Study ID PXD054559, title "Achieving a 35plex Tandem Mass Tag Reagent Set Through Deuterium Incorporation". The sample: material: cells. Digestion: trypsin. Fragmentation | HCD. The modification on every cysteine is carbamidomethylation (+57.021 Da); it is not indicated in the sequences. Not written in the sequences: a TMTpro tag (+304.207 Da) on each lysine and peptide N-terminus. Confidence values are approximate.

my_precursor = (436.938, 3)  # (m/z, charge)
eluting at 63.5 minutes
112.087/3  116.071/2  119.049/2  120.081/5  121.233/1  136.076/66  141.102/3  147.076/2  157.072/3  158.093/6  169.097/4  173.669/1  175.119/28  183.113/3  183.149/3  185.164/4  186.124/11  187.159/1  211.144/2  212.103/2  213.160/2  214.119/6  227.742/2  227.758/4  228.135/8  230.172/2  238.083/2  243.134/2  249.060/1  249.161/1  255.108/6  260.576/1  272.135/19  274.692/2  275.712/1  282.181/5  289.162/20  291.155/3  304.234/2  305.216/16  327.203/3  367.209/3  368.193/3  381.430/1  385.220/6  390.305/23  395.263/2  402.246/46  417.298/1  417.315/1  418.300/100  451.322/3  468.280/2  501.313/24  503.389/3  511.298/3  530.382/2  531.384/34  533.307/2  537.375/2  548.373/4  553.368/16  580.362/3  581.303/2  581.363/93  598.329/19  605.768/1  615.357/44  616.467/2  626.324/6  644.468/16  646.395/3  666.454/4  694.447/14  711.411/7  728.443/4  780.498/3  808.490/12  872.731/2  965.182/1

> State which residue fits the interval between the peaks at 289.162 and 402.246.
Measured gap 113.084 versus residue mass 113.084: a match to leucine or isoleucine (L/I).

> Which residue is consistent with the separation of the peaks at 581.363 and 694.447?
The residue mass of leucine or isoleucine (L/I) is 113.084, which matches the gap of 113.084.

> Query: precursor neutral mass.
Applying (m/z − 1.00728) × 3 yields 1307.792 Da.

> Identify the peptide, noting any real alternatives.
LYLNVLNR 99%

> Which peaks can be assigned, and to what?
418.300 b1; 581.363 b2; 136.076 Y immonium; 402.246 y3; 615.357 y5; 175.119 y1; 501.313 y4; 390.305 a1; 289.162 y2; 272.135 y2-NH3; 598.329 y5-NH3; 305.216 cleaved tag; 553.368 a2; 694.447 b3; 808.490 b4; 186.124 int NV-CO; 228.135 int LN; 711.411 y6-NH3; 385.220 y3-NH3; 158.093 y1-NH3; 214.119 int NV; 666.454 a3; 728.443 y6; 185.164 int VL-CO; 112.087 R-NH3 immonium; 780.498 a4; 327.203 int LNV; 213.160 int VL

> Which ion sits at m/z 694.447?
m/z 694.447: b3, the first 3 residues (LYL), charge 1+.

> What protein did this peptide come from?
Mitochondrial-processing peptidase subunit alpha (PMPCA, Q10713), residues 363 to 370.

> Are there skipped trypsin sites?
Count: 0.

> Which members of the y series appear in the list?
y1, y2, y3, y4, y5 and y6.